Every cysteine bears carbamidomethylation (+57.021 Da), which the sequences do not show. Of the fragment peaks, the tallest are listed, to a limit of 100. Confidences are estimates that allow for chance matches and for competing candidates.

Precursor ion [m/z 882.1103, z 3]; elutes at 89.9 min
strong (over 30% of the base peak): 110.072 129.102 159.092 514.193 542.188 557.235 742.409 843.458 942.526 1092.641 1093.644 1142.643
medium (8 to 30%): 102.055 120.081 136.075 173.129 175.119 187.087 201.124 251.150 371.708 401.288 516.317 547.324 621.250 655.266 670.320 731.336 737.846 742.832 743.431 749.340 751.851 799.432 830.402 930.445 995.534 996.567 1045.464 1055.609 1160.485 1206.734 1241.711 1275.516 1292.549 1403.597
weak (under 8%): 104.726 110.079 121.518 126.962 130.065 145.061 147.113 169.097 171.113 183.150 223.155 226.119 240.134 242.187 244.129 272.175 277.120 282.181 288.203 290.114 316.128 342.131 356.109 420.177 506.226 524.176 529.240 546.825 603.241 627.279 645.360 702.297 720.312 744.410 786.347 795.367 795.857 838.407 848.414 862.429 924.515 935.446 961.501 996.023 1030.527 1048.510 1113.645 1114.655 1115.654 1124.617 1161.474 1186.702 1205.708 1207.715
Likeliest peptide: (pyro)-QDEWIKFDDDKVSIVTPEDILR
Posterior probability: 99%
Modifications: cyclisation to pyroglutamate on the N-terminus; Elemental formula: C119H182N28O40; Precursor mass error: +0.9 ppm; Matched intensity: 53%; Backbone bonds with an ion: 17 of 21; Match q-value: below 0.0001; Precursor neutral mass: 2643.309 Da; Stretches of unproven order: Q1-E3, K6-D8
Ion assignments: 102.06: immonium E | 120.08: immonium F | 159.09: immonium W | 173.13: int. SI-CO | 175.12: y1 | 201.12: int. SI | 242.19: int. IK | 244.13: int. DK | 288.20: y2 | 316.13: int. EW | 342.13: int. PED | 356.11: b3 | 371.71: y6++ | 401.29: y3 | 506.23: int. KFDD | 514.19: a4 | 516.32: y4 | 524.18: b4-H2O | 542.19: b4 | 627.28: a5 | 645.36: y5 | 655.27: b5 | 742.41: y6 | 742.83: b12-H2O++ | 751.85: b12++ | 786.35: b13-H2O++ | 795.37: b13++ | 843.46: y7 | 924.52: y8-H2O | 942.53: y8 | 995.53: y17++ | 1045.46: b8 | 1055.61: y9 | 1142.64: y10 | 1160.49: b9 | 1241.71: y11 | 1275.52: b10

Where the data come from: The sample material stems from Homo sapiens. Sample conditions: strain: VCaP; material: prostate cancer cell line. The digesting enzyme was trypsin. Acquisition details: instrument Q Exactive Plus, fragmentation HCD.